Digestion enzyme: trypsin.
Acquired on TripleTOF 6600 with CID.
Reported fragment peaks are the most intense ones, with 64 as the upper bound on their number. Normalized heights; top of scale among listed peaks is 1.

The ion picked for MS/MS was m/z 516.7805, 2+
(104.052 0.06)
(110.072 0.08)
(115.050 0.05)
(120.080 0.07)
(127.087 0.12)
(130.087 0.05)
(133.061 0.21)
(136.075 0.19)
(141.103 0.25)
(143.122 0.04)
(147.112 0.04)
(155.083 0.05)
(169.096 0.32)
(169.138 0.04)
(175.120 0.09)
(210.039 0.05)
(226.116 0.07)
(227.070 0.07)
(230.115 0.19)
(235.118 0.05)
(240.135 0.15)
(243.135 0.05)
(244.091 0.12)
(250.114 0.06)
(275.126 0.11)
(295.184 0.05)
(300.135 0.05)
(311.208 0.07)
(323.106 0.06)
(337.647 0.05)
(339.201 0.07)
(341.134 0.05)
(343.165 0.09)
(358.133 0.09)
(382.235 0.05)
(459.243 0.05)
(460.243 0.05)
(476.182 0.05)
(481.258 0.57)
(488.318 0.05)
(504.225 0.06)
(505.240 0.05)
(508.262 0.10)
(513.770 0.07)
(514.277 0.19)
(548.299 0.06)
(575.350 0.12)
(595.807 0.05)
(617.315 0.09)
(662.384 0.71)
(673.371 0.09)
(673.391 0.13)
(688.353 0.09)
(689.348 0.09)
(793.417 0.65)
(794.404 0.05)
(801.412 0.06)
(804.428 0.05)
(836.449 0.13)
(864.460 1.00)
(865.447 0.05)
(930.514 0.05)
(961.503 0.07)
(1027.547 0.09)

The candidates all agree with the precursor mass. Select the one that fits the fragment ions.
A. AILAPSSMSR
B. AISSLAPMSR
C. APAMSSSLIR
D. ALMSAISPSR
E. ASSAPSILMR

Answer: C
Matched b and y fragment ions: 3 for A, 3 for B, 10 for C, 3 for D and 3 for E.

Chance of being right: 0.99
Labelled peaks:
* 864.460 = y8
* 662.384 = y6
* 793.417 = y7
* 481.258 = y9++
* 169.096 = b2
* 141.103 = a2
* 240.135 = b3
* 575.350 = y5
* 508.262 = precursor-NH3++
* 175.120 = y1
* 961.503 = y9
* 104.052 = immonium M
* 300.135 = int. PAM
* 488.318 = y4